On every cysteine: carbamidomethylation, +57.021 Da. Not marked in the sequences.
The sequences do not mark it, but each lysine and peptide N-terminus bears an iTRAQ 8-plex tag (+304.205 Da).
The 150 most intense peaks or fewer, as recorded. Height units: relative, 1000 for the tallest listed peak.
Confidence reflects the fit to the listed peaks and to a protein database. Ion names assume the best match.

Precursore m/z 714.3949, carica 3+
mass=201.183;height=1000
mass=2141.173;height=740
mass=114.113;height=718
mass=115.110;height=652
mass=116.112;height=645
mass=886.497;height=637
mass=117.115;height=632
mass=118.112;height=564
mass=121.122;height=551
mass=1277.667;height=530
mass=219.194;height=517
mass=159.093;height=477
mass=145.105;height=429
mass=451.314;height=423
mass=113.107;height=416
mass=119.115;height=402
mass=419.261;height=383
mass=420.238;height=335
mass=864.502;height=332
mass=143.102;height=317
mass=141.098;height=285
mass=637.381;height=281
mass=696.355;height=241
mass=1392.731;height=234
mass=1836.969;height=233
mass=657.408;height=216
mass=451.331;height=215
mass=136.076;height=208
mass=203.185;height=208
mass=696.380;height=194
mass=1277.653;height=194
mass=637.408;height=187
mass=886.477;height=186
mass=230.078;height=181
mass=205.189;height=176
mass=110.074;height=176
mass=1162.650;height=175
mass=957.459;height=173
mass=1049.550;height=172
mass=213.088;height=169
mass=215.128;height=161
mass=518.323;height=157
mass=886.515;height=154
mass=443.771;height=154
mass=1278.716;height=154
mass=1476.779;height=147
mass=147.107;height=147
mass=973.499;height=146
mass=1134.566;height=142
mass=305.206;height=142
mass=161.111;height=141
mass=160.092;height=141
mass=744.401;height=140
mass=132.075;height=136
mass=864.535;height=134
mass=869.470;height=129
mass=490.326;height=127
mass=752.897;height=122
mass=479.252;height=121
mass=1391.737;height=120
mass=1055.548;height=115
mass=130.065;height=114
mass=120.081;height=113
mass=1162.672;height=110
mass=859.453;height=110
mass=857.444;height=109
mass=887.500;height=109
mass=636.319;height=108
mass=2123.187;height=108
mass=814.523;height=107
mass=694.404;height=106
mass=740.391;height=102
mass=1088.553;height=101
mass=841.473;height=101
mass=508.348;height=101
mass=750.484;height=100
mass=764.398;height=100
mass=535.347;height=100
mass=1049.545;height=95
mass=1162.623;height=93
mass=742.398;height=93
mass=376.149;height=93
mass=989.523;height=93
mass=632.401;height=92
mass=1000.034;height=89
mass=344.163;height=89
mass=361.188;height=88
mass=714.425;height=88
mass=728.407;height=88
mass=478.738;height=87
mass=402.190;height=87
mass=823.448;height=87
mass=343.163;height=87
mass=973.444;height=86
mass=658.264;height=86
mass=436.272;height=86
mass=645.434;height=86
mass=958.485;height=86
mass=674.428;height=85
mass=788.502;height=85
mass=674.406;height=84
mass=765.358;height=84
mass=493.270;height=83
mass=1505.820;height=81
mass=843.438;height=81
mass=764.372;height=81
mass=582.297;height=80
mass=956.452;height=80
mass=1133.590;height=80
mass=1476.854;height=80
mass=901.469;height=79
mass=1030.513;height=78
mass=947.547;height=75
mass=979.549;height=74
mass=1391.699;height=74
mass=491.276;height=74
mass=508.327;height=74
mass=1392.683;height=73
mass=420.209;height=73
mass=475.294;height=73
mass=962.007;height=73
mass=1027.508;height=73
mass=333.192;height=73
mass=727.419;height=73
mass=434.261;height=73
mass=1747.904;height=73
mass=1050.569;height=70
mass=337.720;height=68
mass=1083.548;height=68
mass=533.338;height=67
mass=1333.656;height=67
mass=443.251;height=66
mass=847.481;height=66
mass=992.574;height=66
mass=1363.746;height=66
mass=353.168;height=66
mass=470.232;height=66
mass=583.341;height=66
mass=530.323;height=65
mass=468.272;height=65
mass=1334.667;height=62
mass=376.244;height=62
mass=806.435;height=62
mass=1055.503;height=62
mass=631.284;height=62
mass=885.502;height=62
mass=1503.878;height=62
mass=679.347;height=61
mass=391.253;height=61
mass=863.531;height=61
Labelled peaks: 451.314 y1+ +K, 637.408 y2+ +W, 750.484 y3+ +I, 864.535 y4+ +N, 979.549 y5+ +N[+0.9840], 419.261 b1+ +N, 518.323 b2+ +V, 674.428 b3+ +R, 337.720 b3++, 886.497 b5+ +PD, 1049.550 b6+ +Y, 1162.650 b7+ +L, 1277.667 b8+ +N[+0.9840], 1391.737 b9+ +N, 696.355 b9++, 752.897 b10++ +I, 847.481 y4-NH3+, 657.408 b3-NH3+, 869.470 b5-NH3+, 744.401 b10-NH3++, 391.253 a1+, 490.326 a2+, 343.163 internal LN[+0.9840]N, 376.149 internal PDY, 136.076 imm Y, 159.093 imm W, 113.107 reporter ion, 114.113 reporter ion, 115.110 reporter ion, 116.112 reporter ion, 117.115 reporter ion, 118.112 reporter ion, 119.115 reporter ion, 121.122 reporter ion, 887.500 b5+ iso1
Candidates, best first:
* NVRPDYLN[+0.9840]NIWK (prob. 95%)
Formula: C84[13C]14H153N25[15N]2O26
Bond coverage: 10 of 11
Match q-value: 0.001
Observed mass: 2140.163 Da
Residues whose order the peaks leave open: P4-D5

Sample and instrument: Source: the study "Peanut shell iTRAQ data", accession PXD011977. Sample origin: Arachis hypogaea. The sample: run type: fraction series; material: shell; extract: high-pH reversed-phase peptide fraction; itraq channels: mixed treatment conditions. Protein digestion was performed with trypsin. Instrument = TripleTOF 5600.